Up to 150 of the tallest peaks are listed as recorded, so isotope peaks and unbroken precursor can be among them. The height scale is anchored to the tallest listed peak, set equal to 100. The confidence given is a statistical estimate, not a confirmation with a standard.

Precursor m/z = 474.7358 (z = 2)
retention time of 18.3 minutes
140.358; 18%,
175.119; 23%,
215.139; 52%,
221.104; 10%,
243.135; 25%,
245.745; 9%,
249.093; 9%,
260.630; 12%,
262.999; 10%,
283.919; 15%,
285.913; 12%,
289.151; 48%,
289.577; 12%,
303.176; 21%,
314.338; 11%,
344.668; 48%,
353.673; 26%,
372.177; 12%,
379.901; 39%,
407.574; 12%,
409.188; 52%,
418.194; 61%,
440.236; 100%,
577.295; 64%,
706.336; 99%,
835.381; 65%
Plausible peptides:
#1 IEEHHQR (99%)
Explained intensity: 81%; Cleavages seen: 6 of 6
Marked peaks: 440.24 [y(3)], 706.34 [y(5)], 835.38 [y(6)], 577.30 [y(4)], 418.19 [y(6) 2+], 409.19 [y(6)-H2O 2+], 215.14 [a(2)], 344.67 [y(5)-H2O 2+], 289.15 [y(4) 2+], 353.67 [y(5) 2+], 243.14 [b(2)], 175.12 [y(1)], 303.18 [y(2)], 372.18 [b(3)]

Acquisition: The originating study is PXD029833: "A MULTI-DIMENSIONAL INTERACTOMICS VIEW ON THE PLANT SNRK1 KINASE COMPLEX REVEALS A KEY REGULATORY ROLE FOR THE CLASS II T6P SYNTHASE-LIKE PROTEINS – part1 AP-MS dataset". This sample is of Arabidopsis thaliana origin. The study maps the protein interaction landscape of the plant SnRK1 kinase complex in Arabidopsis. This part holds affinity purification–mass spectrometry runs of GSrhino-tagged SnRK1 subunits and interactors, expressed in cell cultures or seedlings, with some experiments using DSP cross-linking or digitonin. GSrhino tag affinity purification on IgG magnetic beads from total protein extracts (some with DSP cross-linking or digitonin, or TAP), on-bead or in-solution Trypsin/Lys-C digestion, label-free LC-MS/MS on LTQ Orbitrap Velos or Q Exactive. Protease used: trypsin.